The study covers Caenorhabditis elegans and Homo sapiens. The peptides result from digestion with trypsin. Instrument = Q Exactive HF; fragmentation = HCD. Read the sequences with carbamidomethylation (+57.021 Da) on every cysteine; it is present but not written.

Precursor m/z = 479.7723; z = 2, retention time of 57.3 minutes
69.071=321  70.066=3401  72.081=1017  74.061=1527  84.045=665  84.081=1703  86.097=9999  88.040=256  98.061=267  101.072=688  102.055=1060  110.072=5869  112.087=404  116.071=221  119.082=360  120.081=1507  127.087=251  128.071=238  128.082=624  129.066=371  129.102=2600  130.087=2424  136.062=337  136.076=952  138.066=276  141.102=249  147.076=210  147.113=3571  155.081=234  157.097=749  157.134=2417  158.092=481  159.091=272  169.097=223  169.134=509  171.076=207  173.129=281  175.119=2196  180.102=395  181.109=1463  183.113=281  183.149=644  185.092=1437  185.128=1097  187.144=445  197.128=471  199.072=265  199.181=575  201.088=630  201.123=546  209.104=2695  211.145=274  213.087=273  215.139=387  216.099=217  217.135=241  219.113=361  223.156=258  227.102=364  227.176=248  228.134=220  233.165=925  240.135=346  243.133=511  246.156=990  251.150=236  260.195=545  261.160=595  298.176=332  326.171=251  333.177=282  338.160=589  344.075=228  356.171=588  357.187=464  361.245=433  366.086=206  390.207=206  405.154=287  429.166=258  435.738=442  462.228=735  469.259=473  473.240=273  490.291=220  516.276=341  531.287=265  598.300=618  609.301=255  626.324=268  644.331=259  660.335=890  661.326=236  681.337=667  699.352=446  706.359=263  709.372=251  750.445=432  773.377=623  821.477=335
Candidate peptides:
1. HAFLETIK (0.99)
Chemical formula: C45H71N11O12; Theoretical neutral mass: 957.5284 Da; Share of listed intensity explained: 56%; Measured neutral mass: 957.530 Da
Fragment matches: y1 +K = 147.113, y2 +I = 260.195, y3 +T = 361.245, y4 +E = 490.291, y6 +FL = 750.445, y7 +A = 821.477, b2 +HA = 209.104, b3 +F = 356.171, b4 +L = 469.259, b5 +E = 598.300, b6 +T = 699.352, y1-18 = 129.102, y1-17 = 130.087, b3-18 = 338.160, b6-18 = 681.337, a2 = 181.109, TI-28 internal = 187.144, TI-18 internal = 197.128, TI internal = 215.139, AF internal = 219.113, FL-28 internal = 233.165, LE internal = 243.133, FL internal = 261.160, FLE internal = 390.207, immonium T = 74.061, immonium E-18 = 84.045, immonium K-17 = 84.081, immonium L/I = 86.097, immonium E = 102.055, immonium H = 110.072, immonium F = 120.081